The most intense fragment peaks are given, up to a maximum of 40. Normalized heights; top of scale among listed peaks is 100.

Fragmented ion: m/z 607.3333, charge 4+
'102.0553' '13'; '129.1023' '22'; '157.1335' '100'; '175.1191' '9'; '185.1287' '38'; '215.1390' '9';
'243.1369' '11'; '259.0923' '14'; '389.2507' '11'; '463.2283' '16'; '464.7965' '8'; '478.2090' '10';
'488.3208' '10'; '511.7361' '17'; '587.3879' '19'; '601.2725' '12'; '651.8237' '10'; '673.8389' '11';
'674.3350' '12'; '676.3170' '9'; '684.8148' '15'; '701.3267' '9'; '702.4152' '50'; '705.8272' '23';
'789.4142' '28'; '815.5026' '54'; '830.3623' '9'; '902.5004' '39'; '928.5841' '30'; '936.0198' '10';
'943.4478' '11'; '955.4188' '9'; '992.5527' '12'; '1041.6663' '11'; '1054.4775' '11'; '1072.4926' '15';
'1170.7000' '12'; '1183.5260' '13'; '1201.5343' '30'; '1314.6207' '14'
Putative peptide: ALEEIEDRNSVEILLDVVNKK
Chance of being right: 99%
Formula: C105H180N28O37
Calculated mass: 2425.3064 Da
Precursor error: -1.0 ppm
Share of listed intensity explained: 56%
Backbone bonds with an ion: 11 of 20
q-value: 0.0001
Source protein: Mitochondrial 15S rRNA processing factor CCM1 (CCM1, P48237)
Location: 829-849
Species: Saccharomyces cerevisiae
Measured neutral mass: 2425.304 Da
Stretches of unproven order: A1-L2, E6-V11, N19-K21
Annotation: 102.0553 E immonium; 129.1023 y1-H2O; 157.1335 a2; 185.1287 b2; 259.0923 internal EE; 389.2507 y3; 464.7965 y8^2; 488.3208 y4; 587.3879 y5; 684.8148 b12-NH3^2; 702.4152 y6; 815.5026 y7; 928.5841 y8; 936.0198 y16^2; 992.5527 y17^2; 1041.6663 y9; 1170.7000 y10

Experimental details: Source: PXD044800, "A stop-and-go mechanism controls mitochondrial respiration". The sample was taken from Saccharomyces cerevisiae. The study asks how assembly of respiratory complex IV and ATP synthase (complex V) is coordinated in yeast mitochondria, identifying the protein Mra1 as a brake on complex IV assembly. Mitochondria from wild-type and knockout yeast were analysed by complexome profiling (blue-native gel slices) and by differential label-free proteomics of triplicate mitochondrial preparations. Mitochondria solubilised in digitonin for blue-native PAGE slices, or in Laemmli buffer for SDS-PAGE sections; in-gel tryptic digestion; nano-LC C18 reversed phase; Orbitrap Exploris 480, positive mode, data-dependent HCD MS/MS, label-free. Sample conditions: material: mitochondria. Proteins were digested with trypsin. The instrument was Orbitrap Exploris 480.